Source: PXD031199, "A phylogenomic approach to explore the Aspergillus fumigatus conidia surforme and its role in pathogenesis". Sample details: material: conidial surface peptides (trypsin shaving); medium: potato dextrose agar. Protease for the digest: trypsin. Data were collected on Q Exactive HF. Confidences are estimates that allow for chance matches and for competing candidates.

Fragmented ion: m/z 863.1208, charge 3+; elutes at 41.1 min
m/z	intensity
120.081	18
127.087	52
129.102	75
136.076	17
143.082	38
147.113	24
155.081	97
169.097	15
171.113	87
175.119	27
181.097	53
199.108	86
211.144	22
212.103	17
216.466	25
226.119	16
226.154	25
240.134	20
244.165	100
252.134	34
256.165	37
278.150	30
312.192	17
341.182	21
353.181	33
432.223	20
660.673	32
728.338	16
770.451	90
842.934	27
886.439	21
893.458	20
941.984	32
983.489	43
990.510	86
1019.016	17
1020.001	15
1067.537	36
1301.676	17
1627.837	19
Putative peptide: AALPTPGPPTGPASATSSQQPTRATPK - confident
Theoretical neutral mass: 2586.3402 Da
Error: +0.2 ppm
Share of listed intensity explained: 48%
Cleavages seen: 12 of 26
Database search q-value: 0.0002
Observed mass: 2586.341 Da
Residues whose order the peaks leave open: P4-P6, P12-A15, T16-Q20, P21-T25
Fragment matches: y1 147.113, y2 244.165, y7 770.451, y12 1301.676, y16 1627.837, y17^2+ 842.934, y18^2+ 893.458, y19^2+ 941.984, y20^2+ 990.510, y21^2+ 1019.016, b2 143.082, b3 256.165, y1-H2O 129.102, y2-H2O 226.154, int GPA 226.119, int PGP 252.134, int LPT 312.192, int PTPG 353.181